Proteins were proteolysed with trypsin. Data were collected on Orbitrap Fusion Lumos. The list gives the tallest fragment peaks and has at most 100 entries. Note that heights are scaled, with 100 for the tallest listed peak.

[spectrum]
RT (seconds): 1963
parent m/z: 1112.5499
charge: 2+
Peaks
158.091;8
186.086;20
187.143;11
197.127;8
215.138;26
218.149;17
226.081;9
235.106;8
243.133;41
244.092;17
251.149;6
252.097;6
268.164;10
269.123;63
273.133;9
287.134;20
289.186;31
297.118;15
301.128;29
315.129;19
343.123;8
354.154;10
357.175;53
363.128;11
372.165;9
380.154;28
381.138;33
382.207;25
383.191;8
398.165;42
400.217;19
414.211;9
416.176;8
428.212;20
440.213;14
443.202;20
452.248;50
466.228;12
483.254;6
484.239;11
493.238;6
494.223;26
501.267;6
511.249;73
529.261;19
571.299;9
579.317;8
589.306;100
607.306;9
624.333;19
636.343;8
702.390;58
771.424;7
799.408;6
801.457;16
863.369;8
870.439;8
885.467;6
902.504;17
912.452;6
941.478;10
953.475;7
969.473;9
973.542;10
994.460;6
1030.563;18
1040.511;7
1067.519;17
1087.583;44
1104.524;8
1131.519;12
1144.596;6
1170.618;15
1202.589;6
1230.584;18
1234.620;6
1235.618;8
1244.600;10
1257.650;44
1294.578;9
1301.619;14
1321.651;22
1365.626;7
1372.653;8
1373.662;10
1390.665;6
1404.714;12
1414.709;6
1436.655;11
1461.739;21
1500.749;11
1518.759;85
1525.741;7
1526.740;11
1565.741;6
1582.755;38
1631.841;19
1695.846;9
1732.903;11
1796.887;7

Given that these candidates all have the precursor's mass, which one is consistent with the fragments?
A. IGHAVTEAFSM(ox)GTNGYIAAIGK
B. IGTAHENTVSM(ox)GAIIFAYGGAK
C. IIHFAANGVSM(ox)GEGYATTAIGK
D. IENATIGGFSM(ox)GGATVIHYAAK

D = IENATIGGFSM(ox)GGATVIHYAAK. Matched b and y ion counts: 1 for A, 2 for B, 2 for C and 20 for D.

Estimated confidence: 99%
Fragment matches: {"158.091": "int NA-28", "186.086": "int NA", "215.138": "a2", "218.149": "y2", "226.081": "int EN-18", "235.106": "int FS", "243.133": "b2", "244.092": "int EN", "251.149": "int IH", "269.123": "int NAT-18", "273.133": "int HY-28", "287.134": "int NAT", "289.186": "y3", "297.118": "int ENA-18", "301.128": "int HY", "315.129": "int ENA", "357.175": "b3", "372.165": "int HYA", "400.217": "a4", "414.211": "int IHY", "416.176": "int ENAT", "428.212": "b4", "443.202": "int HYAA", "452.248": "y4", "501.267": "a5", "511.249": "b5-18", "529.261": "b5", "589.306": "y5", "624.333": "b6-18", "702.390": "y6", "801.457": "y7", "902.504": "y8", "973.542": "y9", "1030.563": "y10", "1087.583": "y11", "1170.618": "y12-64", "1234.620": "y12", "1235.618": "y12 M+1", "1257.650": "y13-64", "1321.651": "y13", "1404.714": "y14-64", "1461.739": "y15-64", "1518.759": "y16-64", "1525.741": "y15", "1526.740": "y15 M+1", "1565.741": "y16-17", "1582.755": "y16", "1631.841": "y17-64", "1695.846": "y17", "1732.903": "y18-64", "1796.887": "y18"}